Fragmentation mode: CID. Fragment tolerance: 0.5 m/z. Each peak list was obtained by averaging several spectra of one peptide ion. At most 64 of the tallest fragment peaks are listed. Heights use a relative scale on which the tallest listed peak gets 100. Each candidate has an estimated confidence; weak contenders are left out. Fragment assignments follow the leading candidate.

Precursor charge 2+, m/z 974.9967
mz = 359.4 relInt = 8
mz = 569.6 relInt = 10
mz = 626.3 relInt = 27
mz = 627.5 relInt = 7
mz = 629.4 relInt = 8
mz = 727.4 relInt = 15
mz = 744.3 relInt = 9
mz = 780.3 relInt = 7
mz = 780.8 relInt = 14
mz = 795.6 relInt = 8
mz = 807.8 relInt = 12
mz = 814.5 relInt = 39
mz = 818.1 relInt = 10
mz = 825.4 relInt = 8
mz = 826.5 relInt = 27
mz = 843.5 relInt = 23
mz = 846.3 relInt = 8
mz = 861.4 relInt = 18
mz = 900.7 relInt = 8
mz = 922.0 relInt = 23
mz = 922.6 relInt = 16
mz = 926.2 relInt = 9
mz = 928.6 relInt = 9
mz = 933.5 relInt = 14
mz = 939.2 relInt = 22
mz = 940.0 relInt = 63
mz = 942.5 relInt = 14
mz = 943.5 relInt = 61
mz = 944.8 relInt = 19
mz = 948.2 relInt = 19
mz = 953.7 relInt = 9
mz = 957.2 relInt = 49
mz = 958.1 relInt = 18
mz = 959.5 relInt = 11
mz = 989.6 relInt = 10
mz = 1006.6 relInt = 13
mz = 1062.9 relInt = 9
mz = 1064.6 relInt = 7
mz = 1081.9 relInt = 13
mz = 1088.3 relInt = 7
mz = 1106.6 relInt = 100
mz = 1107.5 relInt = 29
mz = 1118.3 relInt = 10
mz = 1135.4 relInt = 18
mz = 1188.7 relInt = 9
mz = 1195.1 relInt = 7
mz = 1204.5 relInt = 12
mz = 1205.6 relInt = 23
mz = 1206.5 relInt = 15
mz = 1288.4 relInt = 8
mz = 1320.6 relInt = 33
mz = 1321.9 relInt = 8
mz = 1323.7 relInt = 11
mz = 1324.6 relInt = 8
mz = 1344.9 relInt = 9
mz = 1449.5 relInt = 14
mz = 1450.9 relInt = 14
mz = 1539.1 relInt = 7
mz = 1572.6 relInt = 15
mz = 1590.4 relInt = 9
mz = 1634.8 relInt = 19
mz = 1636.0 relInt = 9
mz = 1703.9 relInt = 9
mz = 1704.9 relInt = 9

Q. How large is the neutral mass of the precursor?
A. Neutral mass = 2 × (m/z − 1.00728) = 1947.979 Da.

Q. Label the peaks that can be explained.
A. 626.3 y(6) | 727.4 y(7) +T | 814.5 y(8) +S | 943.5 y(9) +E | 1106.6 y(10) +Y | 1205.6 y(11) +V | 1320.6 y(12) +D | 1634.8 y(15) +GQE | 818.1 y(15)++ | 861.4 y(16)++ +S | 629.4 b(6) | 744.3 b(7) +D | 1135.4 b(10) +VYE | 780.3 y(14)-H2O++ | 825.4 b(8)-H2O | 1118.3 b(10)-NH3 | 1204.5 b(11)-H2O | 1572.6 b(15)-H2O | 1107.5 y(10) isotope | 1206.5 y(11) isotope | 1636.0 y(15) isotope

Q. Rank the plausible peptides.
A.
#1 NLSGQEDVYESTGPLLVK | very high